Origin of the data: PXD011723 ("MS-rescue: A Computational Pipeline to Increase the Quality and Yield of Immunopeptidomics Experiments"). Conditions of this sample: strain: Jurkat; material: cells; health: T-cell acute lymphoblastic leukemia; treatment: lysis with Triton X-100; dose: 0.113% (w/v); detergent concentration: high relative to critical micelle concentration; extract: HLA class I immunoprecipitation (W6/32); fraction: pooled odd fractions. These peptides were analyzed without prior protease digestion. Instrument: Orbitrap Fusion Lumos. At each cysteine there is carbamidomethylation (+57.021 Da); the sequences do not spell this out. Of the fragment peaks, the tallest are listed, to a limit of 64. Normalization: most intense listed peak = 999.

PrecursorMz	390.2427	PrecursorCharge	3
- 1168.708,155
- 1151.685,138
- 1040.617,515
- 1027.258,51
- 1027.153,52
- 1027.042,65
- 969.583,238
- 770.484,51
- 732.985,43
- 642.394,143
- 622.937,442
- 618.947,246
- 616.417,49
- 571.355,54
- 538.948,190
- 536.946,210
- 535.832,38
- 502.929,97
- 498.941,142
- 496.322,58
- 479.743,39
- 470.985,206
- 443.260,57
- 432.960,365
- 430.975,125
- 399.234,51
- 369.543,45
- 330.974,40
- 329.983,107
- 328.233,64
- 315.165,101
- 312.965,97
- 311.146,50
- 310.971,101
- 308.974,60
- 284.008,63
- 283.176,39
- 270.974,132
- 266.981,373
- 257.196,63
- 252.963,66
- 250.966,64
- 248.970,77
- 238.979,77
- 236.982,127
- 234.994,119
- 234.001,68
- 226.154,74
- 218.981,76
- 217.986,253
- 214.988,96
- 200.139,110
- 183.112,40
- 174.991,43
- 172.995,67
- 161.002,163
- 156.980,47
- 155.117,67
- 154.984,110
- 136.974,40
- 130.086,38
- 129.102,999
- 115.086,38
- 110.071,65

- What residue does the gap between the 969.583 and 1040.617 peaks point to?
  gap=71.034; residue=alanine (A); residue mass=71.037

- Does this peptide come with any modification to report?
  No, nothing to report.

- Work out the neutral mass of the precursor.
  In daltons, 1167.706, from (m/z − 1.00728) × 3.

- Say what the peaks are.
  183.112 [b2-NH3]; 200.139 [b2]; 315.165 [y4]; 399.234 [b5]; 443.260 [y5]; 571.355 [y6]; 642.394 [y7]; 770.484 [y8]; 969.583 [y11]; 1040.617 [y12]; 1168.708 [p]

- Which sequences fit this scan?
  KAGAAKAKKPAGA
Probability correct: 99%

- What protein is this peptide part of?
  Histone H1.4 (H1-4, P10412), residues 122 to 134 (other genes whose proteins hold it: 1).

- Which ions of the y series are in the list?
  y4, y5, y6, y7, y8, y11 and y12.

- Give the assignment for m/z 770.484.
  Ion y8 is the peak at m/z 770.484: the last 8 residues (KAKKPAGA), charge 1+.

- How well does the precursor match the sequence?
  m/z calculated: 390.2435. Resulting error: -2.2 ppm.